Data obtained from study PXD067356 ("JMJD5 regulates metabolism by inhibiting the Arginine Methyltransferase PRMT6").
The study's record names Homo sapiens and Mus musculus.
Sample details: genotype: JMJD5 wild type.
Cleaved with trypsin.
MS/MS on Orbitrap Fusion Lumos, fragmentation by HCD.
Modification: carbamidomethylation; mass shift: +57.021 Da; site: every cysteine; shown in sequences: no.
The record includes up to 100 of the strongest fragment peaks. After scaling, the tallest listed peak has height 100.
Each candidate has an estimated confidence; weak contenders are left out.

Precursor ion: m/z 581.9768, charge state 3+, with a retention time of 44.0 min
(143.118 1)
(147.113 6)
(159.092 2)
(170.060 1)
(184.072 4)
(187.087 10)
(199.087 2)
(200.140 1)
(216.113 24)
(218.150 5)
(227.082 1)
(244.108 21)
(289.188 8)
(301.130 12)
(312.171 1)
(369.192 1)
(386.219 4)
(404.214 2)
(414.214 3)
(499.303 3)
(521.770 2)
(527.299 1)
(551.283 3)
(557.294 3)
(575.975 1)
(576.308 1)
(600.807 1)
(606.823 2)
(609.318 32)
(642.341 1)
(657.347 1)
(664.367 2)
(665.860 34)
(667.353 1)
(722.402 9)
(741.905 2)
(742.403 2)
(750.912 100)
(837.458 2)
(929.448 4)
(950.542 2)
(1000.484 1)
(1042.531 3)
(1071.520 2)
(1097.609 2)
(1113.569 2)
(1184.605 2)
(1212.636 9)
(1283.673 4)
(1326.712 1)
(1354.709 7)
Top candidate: GWGLLGPRNELFDAAK (99%)
Modified residues: none
Theoretical neutral mass: 1742.9104 Da
Fragment matches: 147.11: y1 +K, 218.15: y2 +A, 289.19: y3 +A, 404.21: y4 +D, 551.28: y5 +F, 664.37: y6 +L, 609.32: y11²⁺, 665.86: y12²⁺ +L, 722.40: y13²⁺ +L, 750.91: y14²⁺ +G, 244.11: b2 +GW, 301.13: b3 +G, 414.21: b4 +L, 527.30: b5 +L, 200.14: y2-H2O, 600.81: y11-NH3²⁺, 657.35: y12-NH3²⁺, 741.91: y14-H2O²⁺, 742.40: y14-NH3²⁺, 216.11: a2, 386.22: a4, 499.30: a5, 575.98: parent-H2O³⁺, 576.31: parent-NH3³⁺, 159.09: immonium W